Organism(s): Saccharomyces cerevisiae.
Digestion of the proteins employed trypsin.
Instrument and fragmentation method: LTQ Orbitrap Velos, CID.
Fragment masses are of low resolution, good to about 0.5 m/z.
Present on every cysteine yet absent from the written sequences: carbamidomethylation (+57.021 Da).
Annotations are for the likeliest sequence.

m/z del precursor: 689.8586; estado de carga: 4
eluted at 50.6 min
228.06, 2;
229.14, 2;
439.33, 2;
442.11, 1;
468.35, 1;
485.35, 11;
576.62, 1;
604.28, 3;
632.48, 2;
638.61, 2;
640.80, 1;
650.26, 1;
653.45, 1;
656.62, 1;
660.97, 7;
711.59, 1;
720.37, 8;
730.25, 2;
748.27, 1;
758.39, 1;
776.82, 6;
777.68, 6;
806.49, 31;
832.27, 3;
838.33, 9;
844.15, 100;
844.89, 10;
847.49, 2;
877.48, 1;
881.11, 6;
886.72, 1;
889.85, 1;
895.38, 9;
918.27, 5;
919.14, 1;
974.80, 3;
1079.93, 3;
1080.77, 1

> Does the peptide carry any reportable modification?
No, there is none to report.

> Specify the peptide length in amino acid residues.
25 residues long.

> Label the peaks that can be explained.
y10 2+ at 638.61, y14 2+ at 832.27, y16 2+ at 918.27, y17 2+ at 974.80, y22 3+ at 806.49, y23 3+ at 844.15, y12-H2O 2+ at 730.25, y3 or b5 at 485.35, y19 3+ or b21 3+ at 720.37

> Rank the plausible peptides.
VQLSGNPILGDGKSDNQNHALIFYR (confidence 0.99)

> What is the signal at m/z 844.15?
The ion at m/z 844.15 is y23 3+, corresponding to the last 23 residues (LSGNPILGDGKSDNQNHALIFYR), charge 3+.

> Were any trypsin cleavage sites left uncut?
Uncut after K13; total 1.

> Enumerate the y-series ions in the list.
y10, y14, y16, y17, y22 and y23.

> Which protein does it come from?
1,3-beta-glucan synthase component FKS1 (FKS1, P38631), residues 1070 to 1094 (other genes whose proteins hold it: 1).